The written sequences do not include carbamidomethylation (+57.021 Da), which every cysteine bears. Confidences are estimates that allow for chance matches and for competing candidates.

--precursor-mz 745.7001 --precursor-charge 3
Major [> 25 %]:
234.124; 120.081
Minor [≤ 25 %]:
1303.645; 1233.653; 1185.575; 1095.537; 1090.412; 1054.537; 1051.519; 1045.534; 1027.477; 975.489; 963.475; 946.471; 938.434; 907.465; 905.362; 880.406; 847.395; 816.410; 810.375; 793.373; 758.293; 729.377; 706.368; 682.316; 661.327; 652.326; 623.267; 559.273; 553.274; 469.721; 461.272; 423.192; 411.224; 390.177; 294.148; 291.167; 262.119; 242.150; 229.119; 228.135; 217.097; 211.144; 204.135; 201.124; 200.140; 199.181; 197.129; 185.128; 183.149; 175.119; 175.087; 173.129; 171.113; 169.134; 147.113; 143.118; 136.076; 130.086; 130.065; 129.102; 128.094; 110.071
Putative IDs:
* NFQLNLGHNGIFSGLAEEM[Oxidation]K (firm)
Elemental formula: C98H151N27O31S; Error: -0.2 ppm; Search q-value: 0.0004; Organism: Dehalobacter restrictus; Precursor neutral mass: 2234.078 Da; Order not shown by the fragments: N1-F2, L4-G10, G14-L15, A16-E17
Fragment assignments: [(147.11, "y1"), (294.15, "y2"), (423.19, "y3"), (623.27, "y5"), (793.37, "y7"), (880.41, "y8"), (1027.48, "y9"), (262.12, "b2"), (390.18, "b3"), (1095.54, "b10"), (129.10, "y1-H2O"), (130.09, "y1-NH3"), (559.27, "y5-CH4SO"), (729.38, "y7-CH4SO"), (816.41, "y8-CH4SO"), (963.48, "y9-CH4SO"), (234.12, "a2"), (242.15, "internal-GLA"), (110.07, "imm. H"), (120.08, "imm. F")]

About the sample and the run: The specimen is from Dehalobacter restrictus. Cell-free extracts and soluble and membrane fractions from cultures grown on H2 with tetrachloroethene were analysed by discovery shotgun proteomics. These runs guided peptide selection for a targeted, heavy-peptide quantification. The digesting enzyme was trypsin. Peptides were fragmented with HCD and the spectra were recorded on Orbitrap Exploris 480.